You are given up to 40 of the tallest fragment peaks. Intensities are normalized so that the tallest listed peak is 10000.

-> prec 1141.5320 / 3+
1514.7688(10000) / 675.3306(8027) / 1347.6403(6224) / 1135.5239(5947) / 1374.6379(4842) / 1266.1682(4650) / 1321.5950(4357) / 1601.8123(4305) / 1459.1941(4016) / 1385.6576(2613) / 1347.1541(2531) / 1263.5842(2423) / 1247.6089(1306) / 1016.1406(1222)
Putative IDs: {"FTEGAFKDWGYEVARDEFGAELLDGGPWMK with an M+1 precursor": "30%", "something else": "70%"}
Labelled peaks: 675.3306 is y6 | 1135.5239 is p-NH3^3+ | 1263.5842 is y22^2+

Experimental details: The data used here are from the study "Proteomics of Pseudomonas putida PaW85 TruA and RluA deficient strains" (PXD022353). The material is from Pseudomonas putida KT2440. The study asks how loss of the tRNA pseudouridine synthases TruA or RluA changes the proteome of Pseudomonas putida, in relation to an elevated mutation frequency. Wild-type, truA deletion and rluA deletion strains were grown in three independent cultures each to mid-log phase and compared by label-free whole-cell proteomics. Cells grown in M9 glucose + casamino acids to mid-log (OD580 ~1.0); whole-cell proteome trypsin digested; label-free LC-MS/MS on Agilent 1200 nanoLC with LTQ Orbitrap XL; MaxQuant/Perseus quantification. Recorded for this sample: strain: PaW85 (KT2440 isogenic); material: whole cells; genotype: truA deletion; medium: M9 glucose + casamino acids; time: mid-log phase. Digestion enzyme: trypsin. Measurements were performed with LTQ Orbitrap XL as the instrument.